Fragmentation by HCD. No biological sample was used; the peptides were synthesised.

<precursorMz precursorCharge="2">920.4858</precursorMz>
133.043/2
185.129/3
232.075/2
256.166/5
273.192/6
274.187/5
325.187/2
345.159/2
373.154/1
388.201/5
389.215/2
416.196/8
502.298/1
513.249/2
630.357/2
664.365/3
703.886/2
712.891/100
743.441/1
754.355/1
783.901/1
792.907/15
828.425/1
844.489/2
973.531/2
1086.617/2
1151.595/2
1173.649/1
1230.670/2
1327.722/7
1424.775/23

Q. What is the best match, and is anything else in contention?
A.
* ALAC[Carbamidomethyl]PPGSLETLQLDVR (confidence 0.99)

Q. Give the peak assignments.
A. y2 = 274.187, y3 = 389.215, y4 = 502.298, y5 = 630.357, y6 = 743.441, y7 = 844.489, y8 = 973.531, y9 = 1086.617, y10 = 1173.649, y11 = 1230.670, y12 = 1327.722, y12(2+) = 664.365, y13 = 1424.775, y13(2+) = 712.891, y14(2+) = 792.907, y15(2+) = 828.425, b2 = 185.129, b3 = 256.166, b4 = 416.196, b5 = 513.249, b8 = 754.355, y13-H2O(2+) = 703.886, y14-H2O(2+) = 783.901, a4 = 388.201, int AC[Carbamidomethyl] = 232.075, int LAC[Carbamidomethyl] = 345.159, imm C(cam) = 133.043

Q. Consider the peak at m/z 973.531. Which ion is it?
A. The m/z 973.531 peak is y8, meaning the last 8 residues (ETLQLDVR), charge 1+.